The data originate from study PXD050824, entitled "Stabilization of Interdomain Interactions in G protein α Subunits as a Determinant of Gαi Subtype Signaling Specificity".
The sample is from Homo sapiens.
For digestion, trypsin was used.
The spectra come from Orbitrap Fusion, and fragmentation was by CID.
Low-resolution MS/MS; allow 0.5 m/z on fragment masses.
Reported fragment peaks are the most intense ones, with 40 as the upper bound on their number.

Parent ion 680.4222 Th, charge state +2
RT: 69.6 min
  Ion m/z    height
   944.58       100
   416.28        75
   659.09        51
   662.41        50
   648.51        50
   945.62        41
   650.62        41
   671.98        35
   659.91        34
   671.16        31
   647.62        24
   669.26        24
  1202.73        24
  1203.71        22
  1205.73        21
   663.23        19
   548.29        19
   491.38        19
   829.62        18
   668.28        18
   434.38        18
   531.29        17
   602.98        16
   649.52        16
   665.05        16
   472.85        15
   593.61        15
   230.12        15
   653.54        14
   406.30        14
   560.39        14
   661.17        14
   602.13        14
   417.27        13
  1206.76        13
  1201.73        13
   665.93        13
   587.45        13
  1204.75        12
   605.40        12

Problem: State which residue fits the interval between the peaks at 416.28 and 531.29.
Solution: Measured gap 115.01 versus residue mass 115.03: a match to aspartate (D).

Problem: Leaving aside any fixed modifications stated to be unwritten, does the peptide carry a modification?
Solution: Yes. Modification entry: a TMT 6/10/11-plex tag on the N-terminus and a TMT 6/10/11-plex tag on K1.

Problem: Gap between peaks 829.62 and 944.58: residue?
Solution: The match is aspartate (D): gap 114.96, residue mass 115.03.

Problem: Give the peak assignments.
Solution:
- y(3) +LQR, 416.28
- y(4) +D, 531.29
- b(1) +(tmt)-K(tmt), 587.45
- b(3) +IE, 829.62
- b(4) +D, 944.58
- b(4)^2, 472.85
- b(6)^2 +LQ, 593.61
- parent-H2O^2, 671.16
- y(3) isotope, 417.27
- b(4) isotope, 945.62

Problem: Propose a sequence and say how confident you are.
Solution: (tmt)-K(tmt)IEDLQR
Confidence in the match: 95%
Other candidates: none

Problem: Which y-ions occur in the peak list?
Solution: y3 and y4.